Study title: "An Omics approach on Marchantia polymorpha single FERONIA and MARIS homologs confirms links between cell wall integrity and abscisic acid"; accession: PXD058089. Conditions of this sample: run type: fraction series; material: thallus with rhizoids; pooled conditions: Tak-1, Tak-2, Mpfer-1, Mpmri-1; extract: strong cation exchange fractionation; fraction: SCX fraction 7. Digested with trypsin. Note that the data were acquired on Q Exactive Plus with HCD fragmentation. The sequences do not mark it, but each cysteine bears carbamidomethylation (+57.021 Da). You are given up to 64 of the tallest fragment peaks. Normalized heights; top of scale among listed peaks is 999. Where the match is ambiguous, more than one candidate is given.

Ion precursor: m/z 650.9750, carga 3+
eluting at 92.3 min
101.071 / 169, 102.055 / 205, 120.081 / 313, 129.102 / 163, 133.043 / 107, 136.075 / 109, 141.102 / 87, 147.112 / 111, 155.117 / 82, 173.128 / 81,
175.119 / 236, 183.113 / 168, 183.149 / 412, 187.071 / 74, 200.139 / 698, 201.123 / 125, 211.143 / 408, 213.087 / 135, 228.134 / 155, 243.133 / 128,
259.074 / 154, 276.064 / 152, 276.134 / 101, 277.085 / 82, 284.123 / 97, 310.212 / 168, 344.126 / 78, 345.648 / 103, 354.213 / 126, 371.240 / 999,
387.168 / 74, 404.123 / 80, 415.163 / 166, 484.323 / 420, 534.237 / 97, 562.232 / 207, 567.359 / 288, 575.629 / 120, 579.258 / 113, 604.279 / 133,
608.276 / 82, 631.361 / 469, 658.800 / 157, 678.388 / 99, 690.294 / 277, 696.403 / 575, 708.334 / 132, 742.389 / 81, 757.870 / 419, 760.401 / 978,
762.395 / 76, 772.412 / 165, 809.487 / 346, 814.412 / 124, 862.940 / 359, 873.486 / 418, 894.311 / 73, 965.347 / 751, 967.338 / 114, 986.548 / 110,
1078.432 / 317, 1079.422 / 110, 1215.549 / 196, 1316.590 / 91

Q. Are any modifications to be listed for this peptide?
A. Yes, it carries oxidation on M12.

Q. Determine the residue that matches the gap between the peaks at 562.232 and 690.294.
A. The difference is 128.062, which corresponds to glutamine (Q), residue mass 128.059.

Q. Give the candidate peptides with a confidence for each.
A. APDMFQCDLLEM[Oxidation]LPVR, probability 0.99

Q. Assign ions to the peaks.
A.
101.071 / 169 [immonium Q], 102.055 / 205 [immonium E], 120.081 / 313 [immonium F], 129.102 / 163 [?], 133.043 / 107 [immonium C(cam)], 136.075 / 109 [?], 141.102 / 87 [a2], 147.112 / 111 [?], 155.117 / 82 [?], 173.128 / 81 [?],
175.119 / 236 [y1], 183.113 / 168 [?], 183.149 / 412 [int LP-28], 187.071 / 74 [?], 200.139 / 698 [?], 201.123 / 125 [?], 211.143 / 408 [int LP], 213.087 / 135 [int PD], 228.134 / 155 [?], 243.133 / 128 [int LE],
259.074 / 154 [int EM[Oxidation]-18], 276.064 / 152 [int CD], 276.134 / 101 [int FQ], 277.085 / 82 [int EM[Oxidation]], 284.123 / 97 [b3], 310.212 / 168 [int LPV], 344.126 / 78 [int PDM], 345.648 / 103 [?], 354.213 / 126 [y3-17], 371.240 / 999 [y3],
387.168 / 74 [a4], 404.123 / 80 [int QCD], 415.163 / 166 [b4], 484.323 / 420 [y4], 534.237 / 97 [a5], 562.232 / 207 [b5], 567.359 / 288 [y5-64], 575.629 / 120 [?], 579.258 / 113 [?], 604.279 / 133 [?],
608.276 / 82 [?], 631.361 / 469 [y5], 658.800 / 157 [?], 678.388 / 99 [?], 690.294 / 277 [b6], 696.403 / 575 [y6-64], 708.334 / 132 [?], 742.389 / 81 [y6-18], 757.870 / 419 [?], 760.401 / 978 [y6],
762.395 / 76 [?], 772.412 / 165 [?], 809.487 / 346 [y7-64], 814.412 / 124 [?], 862.940 / 359 [?], 873.486 / 418 [y7], 894.311 / 73 [?], 965.347 / 751 [b8], 967.338 / 114 [?], 986.548 / 110 [?],
1078.432 / 317 [b9], 1079.422 / 110 [?], 1215.549 / 196 [?], 1316.590 / 91 [?]

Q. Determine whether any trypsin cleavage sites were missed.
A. None were missed.

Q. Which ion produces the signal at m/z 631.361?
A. Identity of m/z 631.361: y5 - the last 5 residues (MLPVR), charge 1+.

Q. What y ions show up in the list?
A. y1, y3, y4, y5, y6 and y7.